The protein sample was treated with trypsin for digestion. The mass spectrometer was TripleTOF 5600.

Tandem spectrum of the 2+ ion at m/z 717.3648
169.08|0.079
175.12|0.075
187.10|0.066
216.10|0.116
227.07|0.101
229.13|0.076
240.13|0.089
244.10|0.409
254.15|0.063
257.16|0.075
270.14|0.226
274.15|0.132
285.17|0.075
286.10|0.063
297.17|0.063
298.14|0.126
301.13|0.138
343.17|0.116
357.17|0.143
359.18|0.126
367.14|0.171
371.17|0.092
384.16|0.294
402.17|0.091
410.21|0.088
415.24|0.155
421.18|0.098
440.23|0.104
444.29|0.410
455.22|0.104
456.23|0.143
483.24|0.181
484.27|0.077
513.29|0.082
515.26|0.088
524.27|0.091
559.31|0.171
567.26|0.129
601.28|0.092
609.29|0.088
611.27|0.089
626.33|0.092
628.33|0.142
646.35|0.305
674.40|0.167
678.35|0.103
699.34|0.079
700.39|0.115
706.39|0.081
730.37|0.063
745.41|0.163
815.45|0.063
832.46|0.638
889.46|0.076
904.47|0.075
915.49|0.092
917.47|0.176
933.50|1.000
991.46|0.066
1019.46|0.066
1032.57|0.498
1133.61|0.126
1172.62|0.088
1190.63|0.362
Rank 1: NEGTVTSVSDGIVR - 99%
Molecular formula: C58H100N18O24
Calculated monoisotopic mass: 1432.7158 Da
Cleavages seen: 10 of 13
Observed mass: 1432.715 Da
Annotation: {"y1": 175.12, "a2": 216.10, "b2-NH3": 227.07, "b2": 244.10, "y2-NH3": 257.16, "b4-H2O": 384.16, "y4": 444.29, "y5": 559.31, "y6": 646.35, "y7": 745.41, "y8": 832.46, "y9-H2O": 915.49, "y9": 933.50, "y10": 1032.57, "y11": 1133.61, "y12-H2O": 1172.62, "y12": 1190.63}